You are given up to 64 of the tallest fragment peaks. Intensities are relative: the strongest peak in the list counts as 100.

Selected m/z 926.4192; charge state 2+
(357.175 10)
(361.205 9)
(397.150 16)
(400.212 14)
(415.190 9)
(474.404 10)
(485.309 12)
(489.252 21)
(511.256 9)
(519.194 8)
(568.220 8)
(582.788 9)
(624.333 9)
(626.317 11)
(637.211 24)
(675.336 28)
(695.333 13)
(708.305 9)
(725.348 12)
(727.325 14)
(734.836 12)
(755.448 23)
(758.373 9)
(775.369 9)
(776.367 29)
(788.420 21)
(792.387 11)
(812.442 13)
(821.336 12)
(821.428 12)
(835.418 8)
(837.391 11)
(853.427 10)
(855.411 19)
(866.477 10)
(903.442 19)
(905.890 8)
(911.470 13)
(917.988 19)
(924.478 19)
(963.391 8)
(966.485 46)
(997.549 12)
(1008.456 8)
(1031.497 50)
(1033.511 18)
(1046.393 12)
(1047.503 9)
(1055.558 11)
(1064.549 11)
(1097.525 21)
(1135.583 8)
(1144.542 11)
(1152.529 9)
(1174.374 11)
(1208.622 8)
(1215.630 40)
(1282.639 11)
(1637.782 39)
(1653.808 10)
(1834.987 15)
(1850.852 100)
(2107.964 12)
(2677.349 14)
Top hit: M[+31.9898]TDQEAIQDLWQWR
Reliability: fair
Fragment annotation: 1031.497 (y7) | 1215.630 (y9) | 675.336 (y4) | 637.211 (b5) | 788.420 (y5) | 489.252 (y3) | 903.442 (y6) | 1046.393 (b9-H2O) | 821.336 (b7) | 357.175 (IQD internal) | 361.205 (y2)

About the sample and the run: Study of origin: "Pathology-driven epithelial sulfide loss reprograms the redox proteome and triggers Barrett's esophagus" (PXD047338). The sample analysed here came from Homo sapiens. Digested with trypsin. Instrument of acquisition: timsTOF Pro 2.